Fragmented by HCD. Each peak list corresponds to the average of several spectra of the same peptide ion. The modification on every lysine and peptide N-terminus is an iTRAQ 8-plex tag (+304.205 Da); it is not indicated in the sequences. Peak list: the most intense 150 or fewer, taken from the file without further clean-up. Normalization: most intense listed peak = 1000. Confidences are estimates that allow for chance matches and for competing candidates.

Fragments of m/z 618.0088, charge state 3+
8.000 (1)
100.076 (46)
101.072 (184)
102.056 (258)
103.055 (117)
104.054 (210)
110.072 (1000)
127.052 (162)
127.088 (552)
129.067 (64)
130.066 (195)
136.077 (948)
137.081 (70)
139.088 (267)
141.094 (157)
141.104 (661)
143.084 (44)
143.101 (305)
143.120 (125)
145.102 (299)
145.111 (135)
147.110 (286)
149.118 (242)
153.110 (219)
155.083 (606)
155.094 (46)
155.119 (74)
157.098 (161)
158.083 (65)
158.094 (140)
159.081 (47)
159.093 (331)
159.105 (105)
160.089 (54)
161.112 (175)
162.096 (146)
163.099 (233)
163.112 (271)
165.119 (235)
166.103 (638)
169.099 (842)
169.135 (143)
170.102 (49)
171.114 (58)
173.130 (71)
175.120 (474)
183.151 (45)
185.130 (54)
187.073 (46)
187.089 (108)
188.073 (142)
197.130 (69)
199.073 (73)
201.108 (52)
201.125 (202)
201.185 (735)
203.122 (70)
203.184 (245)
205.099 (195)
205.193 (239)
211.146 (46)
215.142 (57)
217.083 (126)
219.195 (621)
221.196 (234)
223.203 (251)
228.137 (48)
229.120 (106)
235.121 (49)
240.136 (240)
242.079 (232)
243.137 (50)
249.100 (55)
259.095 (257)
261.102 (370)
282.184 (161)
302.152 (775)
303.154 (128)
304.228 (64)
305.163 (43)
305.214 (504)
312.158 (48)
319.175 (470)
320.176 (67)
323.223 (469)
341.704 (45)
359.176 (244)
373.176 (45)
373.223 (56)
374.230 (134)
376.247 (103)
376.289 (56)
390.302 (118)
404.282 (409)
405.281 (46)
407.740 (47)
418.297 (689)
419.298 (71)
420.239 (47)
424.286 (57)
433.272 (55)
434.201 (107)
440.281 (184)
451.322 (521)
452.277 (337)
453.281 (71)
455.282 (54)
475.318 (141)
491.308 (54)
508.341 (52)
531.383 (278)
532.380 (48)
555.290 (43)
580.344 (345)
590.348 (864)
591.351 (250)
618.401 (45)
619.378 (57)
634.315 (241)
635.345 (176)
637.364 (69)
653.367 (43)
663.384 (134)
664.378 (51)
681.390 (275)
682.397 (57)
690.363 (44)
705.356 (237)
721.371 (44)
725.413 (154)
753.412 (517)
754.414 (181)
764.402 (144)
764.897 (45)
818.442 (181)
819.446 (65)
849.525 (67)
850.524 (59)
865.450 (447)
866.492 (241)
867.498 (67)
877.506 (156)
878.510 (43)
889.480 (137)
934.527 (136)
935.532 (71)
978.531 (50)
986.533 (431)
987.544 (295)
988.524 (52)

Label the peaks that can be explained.
imm. Y (136.08), b(3) (590.35), y(3)-NH3 (302.15), b(4) (753.41), cleaved tag (305.21), y(1) (175.12), y(3) (319.18), y(10) (986.53), b(1) (404.28), y(10) iso1 (987.54), b(3) iso1 (591.35), b(5) (866.49), y(6) (634.32), y(7) (705.36), b(4) iso1 (754.41), y(8) (818.44), internal IPA (282.18), a(4) (725.41), b(2) (475.32), y(1)-NH3 (158.09), y(9) (889.48), y(3)-NH3 iso1 (303.15), y(4) (434.20), imm. Y iso1 (137.08), y(3) iso1 (320.18), b(5) iso1 (867.50), y(8) iso1 (819.45), a(1) (376.29), y(3)^2+ (160.09), b(1) iso1 (405.28), internal TVDG (373.18)

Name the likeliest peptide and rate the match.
{"VADYIPALATVDGSR": 0.99}

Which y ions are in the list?
y1, y3, y4, y6, y7, y8, y9 and y10.

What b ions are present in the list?
b1, b2, b3, b4 and b5.

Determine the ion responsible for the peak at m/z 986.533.
At m/z 986.533: y(10), corresponding to the last 10 residues (PALATVDGSR), charge 1+.

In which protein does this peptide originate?
Glutaminase 2 (glsA2, P0A6W0), residues 26 to 40.